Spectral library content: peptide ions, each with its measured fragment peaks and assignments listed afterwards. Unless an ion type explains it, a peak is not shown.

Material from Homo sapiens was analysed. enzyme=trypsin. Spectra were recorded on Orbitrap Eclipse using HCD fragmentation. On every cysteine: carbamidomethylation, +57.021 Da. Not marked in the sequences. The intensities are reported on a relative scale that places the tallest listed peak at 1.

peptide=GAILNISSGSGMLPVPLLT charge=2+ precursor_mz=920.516
215.14,0.096 "y2-H2O"
233.15,0.207 "y2"
242.15,0.150 "b3"
310.21,0.037 "LPV internal"
324.23,0.310 "PLL internal"
341.22,0.068 "ILN internal"
355.23,0.059 "b4"
425.28,0.084 "y4-H2O"
443.29,1.000 "y4"
452.25,0.051 "b5-NH3"
469.28,0.072 "b5"
520.35,0.042 "PVPLL internal"
565.34,0.080 "b6-NH3"
582.36,0.192 "b6"
639.41,0.283 "y6"
752.49,0.091 "y7"
756.42,0.043 "b8"
911.51,0.062 "prec-H2O++"
912.00,0.107 "prec-NH3++"
1088.54,0.123 "b12"
1089.54,0.142 "b12 M+1"
1184.60,0.050 "b13-NH3"
1201.63,0.254 "b13"
1258.67,0.088 "y13"
1380.71,0.049 "b15-NH3"
1397.74,0.493 "b15"
Probability: 0.99